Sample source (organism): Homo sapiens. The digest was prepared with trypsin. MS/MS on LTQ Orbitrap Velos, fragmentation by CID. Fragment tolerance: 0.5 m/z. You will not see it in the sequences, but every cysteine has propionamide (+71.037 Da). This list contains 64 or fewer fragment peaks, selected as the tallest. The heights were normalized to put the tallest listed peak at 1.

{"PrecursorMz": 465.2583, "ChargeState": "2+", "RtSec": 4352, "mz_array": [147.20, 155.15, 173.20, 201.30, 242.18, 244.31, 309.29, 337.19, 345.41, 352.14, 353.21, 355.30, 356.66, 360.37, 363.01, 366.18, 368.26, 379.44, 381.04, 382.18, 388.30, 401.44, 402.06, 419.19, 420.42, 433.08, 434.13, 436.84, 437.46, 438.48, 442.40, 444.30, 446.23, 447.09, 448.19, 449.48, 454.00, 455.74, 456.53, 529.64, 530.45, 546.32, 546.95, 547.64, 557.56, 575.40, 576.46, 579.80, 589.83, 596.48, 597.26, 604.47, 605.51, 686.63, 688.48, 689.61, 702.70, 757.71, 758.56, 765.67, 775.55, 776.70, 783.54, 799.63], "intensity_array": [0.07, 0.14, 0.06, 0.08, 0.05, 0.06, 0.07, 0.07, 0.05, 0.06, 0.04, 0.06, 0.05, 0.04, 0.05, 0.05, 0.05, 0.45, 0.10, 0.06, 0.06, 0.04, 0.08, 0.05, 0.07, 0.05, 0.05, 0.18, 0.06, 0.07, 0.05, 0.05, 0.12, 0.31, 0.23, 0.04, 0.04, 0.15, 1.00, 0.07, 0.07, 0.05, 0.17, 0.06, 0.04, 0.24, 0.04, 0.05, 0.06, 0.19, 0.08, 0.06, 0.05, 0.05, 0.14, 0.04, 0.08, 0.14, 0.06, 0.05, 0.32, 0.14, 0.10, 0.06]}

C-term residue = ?
Lysine [K].

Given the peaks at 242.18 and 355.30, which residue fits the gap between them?
Gap: 113.12 | Match: leucine or isoleucine (L/I) | Residue mass: 113.08

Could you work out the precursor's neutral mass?
Neutral mass = 2 × (m/z − 1.00728) = 928.502 Da.

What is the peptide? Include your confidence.
GPSLEWLK
How sure: 99%

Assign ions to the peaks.
456.53 (p-18^2), 379.44 (y6-18^2), 775.55 (y6), 575.40 (y4), 436.84 (y7^2), 776.70 (y6 isotope), 688.48 (y5), 155.15 (b2), 446.23 (y3), 783.54 (b7), 337.19 (b4-18), 147.20 (y1), 355.30 (b4), 242.18 (b3), 576.46 (y4 isotope), 689.61 (y5 isotope)

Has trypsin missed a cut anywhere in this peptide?
None present.

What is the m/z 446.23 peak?
Peak at m/z 446.23, assigned y3: the last 3 residues (WLK), charge 1+.

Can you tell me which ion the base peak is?
Ion: p-18^2. m/z: 456.53. Corresponds to the whole peptide after loss of water.